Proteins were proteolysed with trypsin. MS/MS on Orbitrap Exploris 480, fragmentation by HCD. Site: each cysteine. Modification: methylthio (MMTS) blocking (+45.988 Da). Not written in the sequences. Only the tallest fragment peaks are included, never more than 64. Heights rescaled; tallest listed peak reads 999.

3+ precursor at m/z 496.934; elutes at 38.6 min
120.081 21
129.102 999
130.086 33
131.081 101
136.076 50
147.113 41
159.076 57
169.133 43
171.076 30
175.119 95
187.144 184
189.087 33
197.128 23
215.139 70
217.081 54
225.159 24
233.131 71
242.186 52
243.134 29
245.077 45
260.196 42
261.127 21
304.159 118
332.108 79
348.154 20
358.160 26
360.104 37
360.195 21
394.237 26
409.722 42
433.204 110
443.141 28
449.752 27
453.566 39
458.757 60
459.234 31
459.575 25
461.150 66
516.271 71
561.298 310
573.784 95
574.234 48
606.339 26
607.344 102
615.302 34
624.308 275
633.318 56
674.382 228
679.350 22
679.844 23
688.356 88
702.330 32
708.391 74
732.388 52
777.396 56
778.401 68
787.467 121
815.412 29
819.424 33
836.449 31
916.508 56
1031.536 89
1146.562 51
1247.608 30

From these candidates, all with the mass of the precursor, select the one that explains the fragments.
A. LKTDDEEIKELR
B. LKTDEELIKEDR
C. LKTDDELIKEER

C = LKTDDELIKEER. Per candidate, the matched b and y ions number 14 for A, 9 for B and 19 for C.

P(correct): 99%
Annotated peaks:
175.119 → y1
189.087 → int. TD-CO
215.139 → int. EL-CO
217.081 → int. TD
225.159 → b2-NH3
242.186 → b2
243.134 → int. EL
245.077 → int. DE
304.159 → y2
332.108 → int. TDD
358.160 → int. DEL
360.104 → int. DDE
394.237 → y6++
433.204 → y3
449.752 → y7-H2O++
458.757 → y7++
461.150 → int. TDDE
516.271 → y8++
561.298 → y4
573.784 → y9++
615.302 → y10-H2O++
624.308 → y10++
674.382 → y5
679.350 → y11-H2O++
679.844 → y11-NH3++
688.356 → y11++
702.330 → b6
787.467 → y6
815.412 → b7
916.508 → y7
1031.536 → y8
1146.562 → y9
1247.608 → y10